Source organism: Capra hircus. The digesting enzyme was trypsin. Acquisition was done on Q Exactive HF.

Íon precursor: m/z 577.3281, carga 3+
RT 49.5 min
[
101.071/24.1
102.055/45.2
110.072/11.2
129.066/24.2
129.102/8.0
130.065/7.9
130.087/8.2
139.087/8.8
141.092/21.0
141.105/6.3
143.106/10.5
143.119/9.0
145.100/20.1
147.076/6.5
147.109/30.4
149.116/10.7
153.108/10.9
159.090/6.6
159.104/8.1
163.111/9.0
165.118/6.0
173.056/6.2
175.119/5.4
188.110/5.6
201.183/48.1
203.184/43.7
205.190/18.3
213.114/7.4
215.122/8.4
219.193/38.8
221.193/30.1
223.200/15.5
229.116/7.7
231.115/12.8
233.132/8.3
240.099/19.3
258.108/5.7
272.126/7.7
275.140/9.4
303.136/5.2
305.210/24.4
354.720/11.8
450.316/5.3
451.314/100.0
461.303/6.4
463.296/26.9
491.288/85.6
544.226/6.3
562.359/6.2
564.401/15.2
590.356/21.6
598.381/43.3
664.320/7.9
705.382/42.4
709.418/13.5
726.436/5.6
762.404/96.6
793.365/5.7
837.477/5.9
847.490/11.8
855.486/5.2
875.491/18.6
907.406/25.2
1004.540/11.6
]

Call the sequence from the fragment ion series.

The precursor's neutral mass is 1728.962 Da, given m/z 577.3281 and charge 3+.

y series read C-terminus first; origin at water plus a proton (19.018):
y1 451.314: +432.296 = K(+304.21)
y2 598.381: +147.067 = F
y3 726.436: +128.055 = Q
y4 855.486: +129.050 = E
What remains between the final y ion and the whole peptide (MH+)? 874.48 = a gap of unknown composition

Here is the b series, read from the N-terminus and starting from a proton (1.007):
b1 491.288: +490.281 = W with the terminal +304.21
b2 590.356: +99.068 = V
b3 705.382: +115.026 = D
b4 762.404: +57.022 = G
b5 875.491: +113.087 = L/I
b6 1004.540: +129.049 = E
The last b ion falls 707.42 short of MH+ minus water, which corresponds to a gap of unknown composition

(itraq8)-WVDGIEQFK(itraq8), calculated mass 1728.966 Da, is the peptide that was matched. The steps do not tell L from I, so the letters chosen there are not shown by the ladders.

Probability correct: 99%
Peak identities: 451.31 y(1) | 598.38 y(2) | 726.44 y(3) | 855.49 y(4) | 491.29 b(1) | 590.36 b(2) | 705.38 b(3) | 762.40 b(4) | 875.49 b(5) | 1004.54 b(6) | 709.42 y(3)-NH3 | 837.48 y(4)-H2O | 463.30 a(1) | 562.36 a(2) | 847.49 a(5) | 173.06 internal DG | 258.11 internal EQ | 101.07 imm(Q) | 102.06 imm(E) | 159.09 imm(W) | 305.21 cleaved tag